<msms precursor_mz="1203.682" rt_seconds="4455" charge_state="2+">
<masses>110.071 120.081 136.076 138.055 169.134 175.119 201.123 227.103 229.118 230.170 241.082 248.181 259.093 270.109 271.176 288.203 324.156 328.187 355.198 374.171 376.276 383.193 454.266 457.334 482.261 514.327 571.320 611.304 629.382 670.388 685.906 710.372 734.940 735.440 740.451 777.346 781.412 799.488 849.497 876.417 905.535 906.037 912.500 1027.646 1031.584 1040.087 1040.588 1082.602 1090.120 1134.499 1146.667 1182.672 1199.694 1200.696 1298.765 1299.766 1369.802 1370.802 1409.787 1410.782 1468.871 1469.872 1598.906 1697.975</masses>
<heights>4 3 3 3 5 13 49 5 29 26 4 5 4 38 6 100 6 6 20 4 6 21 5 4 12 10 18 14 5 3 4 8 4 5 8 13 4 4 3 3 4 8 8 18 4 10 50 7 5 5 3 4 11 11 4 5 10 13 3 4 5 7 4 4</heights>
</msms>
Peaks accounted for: 175.119 [y1] | 288.203 [y2] | 571.320 [y5] | 670.388 [y6] | 1027.646 [y7] | 1199.694 [y9] | 1298.765 [y10] | 1369.802 [y11] | 1468.871 [y12] | 734.940 [y12++] | 905.535 [y15++] | 1040.087 [y18++] | 229.118 [b2] | 328.187 [b3] | 482.261 [b5] | 710.372 [b7] | 271.176 [y2-NH3] | 1182.672 [y9-NH3] | 201.123 [a2] | 454.266 [a5] | 270.109 [PGD internal] | 383.193 [PGDI internal] | 457.334 [K(tmt)V internal] | 611.304 [PGDIVE internal] | 629.382 [VGDK(tmt) internal] | 230.170 [cleaved tag] | 735.440 [y12++ 13C] | 906.037 [y15++ 13C] | 1200.696 [y9 13C] | 1299.766 [y10 13C] | 1370.802 [y11 13C] | 1469.872 [y12 13C]
Proposed sequence: DIVPGDIVEVAVGDK(tmt)VPADIR
Confidence: 0.50
Other candidates: DIVPGDIVEVAVGDK(tmt)VPADLR (confidence 0.50)
I/L variants: identical fragment masses.
Neutral mass: 2405.349 Da

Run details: The biological source of the sample is Mus musculus. Sample details: strain: C57BL/6J; material: quadriceps muscle; extract: TiO2 phosphopeptide enrichment (acetyl-lysine flow-through); sex: male; mixed groups: young, aged, aged + Corylin, pooled reference. Protein digestion was performed with trypsin. The data come from Orbitrap Fusion Lumos.